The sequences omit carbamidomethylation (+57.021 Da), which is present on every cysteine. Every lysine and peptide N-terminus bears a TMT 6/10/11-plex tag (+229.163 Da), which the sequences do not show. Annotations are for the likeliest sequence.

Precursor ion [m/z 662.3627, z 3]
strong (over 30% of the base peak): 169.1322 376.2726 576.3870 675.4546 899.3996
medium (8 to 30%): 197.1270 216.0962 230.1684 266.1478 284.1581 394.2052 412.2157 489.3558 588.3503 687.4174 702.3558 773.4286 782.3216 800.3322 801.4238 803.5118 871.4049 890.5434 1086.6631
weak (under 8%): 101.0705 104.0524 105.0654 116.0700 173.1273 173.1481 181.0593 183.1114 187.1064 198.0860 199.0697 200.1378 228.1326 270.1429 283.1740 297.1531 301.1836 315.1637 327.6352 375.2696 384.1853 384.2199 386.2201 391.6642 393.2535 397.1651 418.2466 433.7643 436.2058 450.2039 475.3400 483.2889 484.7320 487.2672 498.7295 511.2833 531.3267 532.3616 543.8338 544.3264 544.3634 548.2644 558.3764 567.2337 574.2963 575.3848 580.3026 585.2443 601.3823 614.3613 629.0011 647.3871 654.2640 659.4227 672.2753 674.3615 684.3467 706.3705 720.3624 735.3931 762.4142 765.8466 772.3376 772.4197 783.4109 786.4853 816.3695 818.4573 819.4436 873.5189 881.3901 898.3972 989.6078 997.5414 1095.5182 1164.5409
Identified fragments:
376.2726 y1 +K
489.3558 y2 +I
576.3870 y3 +S
675.4546 y4 +V
803.5118 y5 +Q
890.5434 y6 +S
989.6078 y7 +V
1086.6631 y8 +P
543.8338 y8(2+)
397.1651 b1 +S(+79.97)
585.2443 b3 +ST
672.2753 b4 +S
800.3322 b5 +Q
899.3996 b6 +V
1095.5182 b8 +PV
558.3764 y3-18
786.4853 y5-17
393.2535 y5-18(2+)
873.5189 y6-17
386.2201 b2-98
487.2672 b3-98
567.2337 b3-18
574.2963 b4-98
654.2640 b4-18
702.3558 b5-98
782.3216 b5-18
801.4238 b6-98
881.3901 b6-18
997.5414 b8-98
1164.5409 b9-18
772.3376 a5
871.4049 a6
169.1322 internal VP-28
187.1064 internal VS
197.1270 internal VP
198.0860 internal SQ-18
200.1378 internal QV-28
216.0962 internal SQ
228.1326 internal QV
266.1478 internal PVS-18
284.1581 internal PVS
297.1531 internal SQV-18
315.1637 internal SQV
412.2157 internal SQVP
511.2833 internal PVSQV
101.0705 imm. Q
230.1684 cleaved tag
Candidates, best first:
- S(+79.97)STSQVPVSQVSIK [0.75]
- SS(+79.97)TSQVPVSQVSIK [0.20]
Localization is not certain.
Organism: Danio rerio; Precursor neutral mass: 1984.066 Da

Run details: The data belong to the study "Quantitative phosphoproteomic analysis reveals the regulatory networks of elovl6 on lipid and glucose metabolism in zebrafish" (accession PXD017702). The sample originates from Danio rerio. The sample: material: liver; extract: IMAC phosphopeptide enrichment; tmt mix: wild type and elovl6 knockout livers. Digested with trypsin. Peptides were fragmented with HCD and the spectra were recorded on Q Exactive Plus.